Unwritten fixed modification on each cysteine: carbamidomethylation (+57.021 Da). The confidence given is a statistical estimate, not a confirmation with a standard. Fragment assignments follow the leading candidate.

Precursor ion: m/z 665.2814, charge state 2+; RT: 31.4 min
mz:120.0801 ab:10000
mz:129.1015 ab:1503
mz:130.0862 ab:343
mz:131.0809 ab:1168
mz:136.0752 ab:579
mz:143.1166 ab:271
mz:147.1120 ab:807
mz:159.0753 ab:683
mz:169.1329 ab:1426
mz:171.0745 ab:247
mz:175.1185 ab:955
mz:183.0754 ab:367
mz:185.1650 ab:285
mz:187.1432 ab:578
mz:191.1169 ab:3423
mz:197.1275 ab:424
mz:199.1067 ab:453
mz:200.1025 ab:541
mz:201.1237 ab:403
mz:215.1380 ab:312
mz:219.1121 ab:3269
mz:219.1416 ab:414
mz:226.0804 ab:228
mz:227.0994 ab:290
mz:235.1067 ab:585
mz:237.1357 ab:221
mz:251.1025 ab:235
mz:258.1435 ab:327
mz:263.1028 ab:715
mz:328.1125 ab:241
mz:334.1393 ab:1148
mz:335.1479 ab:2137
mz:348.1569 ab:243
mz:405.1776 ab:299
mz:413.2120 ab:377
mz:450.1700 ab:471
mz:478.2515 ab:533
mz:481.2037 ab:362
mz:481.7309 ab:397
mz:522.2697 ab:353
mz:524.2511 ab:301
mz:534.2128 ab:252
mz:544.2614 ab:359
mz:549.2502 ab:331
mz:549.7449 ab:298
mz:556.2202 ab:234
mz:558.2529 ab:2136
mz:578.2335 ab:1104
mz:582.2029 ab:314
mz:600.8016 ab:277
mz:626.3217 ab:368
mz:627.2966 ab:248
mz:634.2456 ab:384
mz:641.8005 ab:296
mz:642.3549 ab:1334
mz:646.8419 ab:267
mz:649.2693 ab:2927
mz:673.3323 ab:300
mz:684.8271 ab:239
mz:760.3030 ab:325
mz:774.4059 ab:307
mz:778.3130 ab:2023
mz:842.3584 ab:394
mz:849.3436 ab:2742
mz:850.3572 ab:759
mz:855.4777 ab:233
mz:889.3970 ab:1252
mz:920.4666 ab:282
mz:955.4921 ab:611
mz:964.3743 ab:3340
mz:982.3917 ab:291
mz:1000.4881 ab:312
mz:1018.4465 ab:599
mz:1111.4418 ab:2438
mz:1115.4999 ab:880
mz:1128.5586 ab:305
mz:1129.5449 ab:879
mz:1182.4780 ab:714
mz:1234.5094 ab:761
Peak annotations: 120.0801 Imm-F, 175.1185 y1+, 191.1169 a2+, 200.1025 AQ internal, 219.1121 b2+, 235.1067 FD-CO internal, 263.1028 FD internal, 334.1393 AFD internal, 335.1479 y2+, 405.1776 AFDA internal, 450.1700 y3+, 481.2037 b4+, 556.2202 y9++, 578.2335 y4+, 649.2693 y5+, 760.3030 y6-H2O+, 778.3130 y6+, 849.3436 y7+, 964.3743 y8+, 1111.4418 y9+, 1182.4780 y10+
Putative peptide: FAFDAEAQDCR
Conf.: very high, 99%
Modified residues: only the fixed ones
Formula: C56H80N16O20S
Mass error: +2.0 ppm
Share of listed intensity explained: 58%
Protein match: Papilin (mlt-11, B9WRT9)
Taxon: Caenorhabditis elegans
Precursor neutral mass: 1328.548 Da

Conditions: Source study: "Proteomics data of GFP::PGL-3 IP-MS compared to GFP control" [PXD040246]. The sample originates from Caenorhabditis elegans. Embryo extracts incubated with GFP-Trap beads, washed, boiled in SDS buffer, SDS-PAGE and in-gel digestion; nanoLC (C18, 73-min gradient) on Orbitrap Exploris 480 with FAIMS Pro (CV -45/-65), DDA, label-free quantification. Experimental condition: material: embryos; treatment: heat stress (26 °C); extract: GFP-Trap immunoprecipitation. Protein digestion was performed with trypsin. The spectra come from Orbitrap Exploris 480, and fragmentation was by HCD.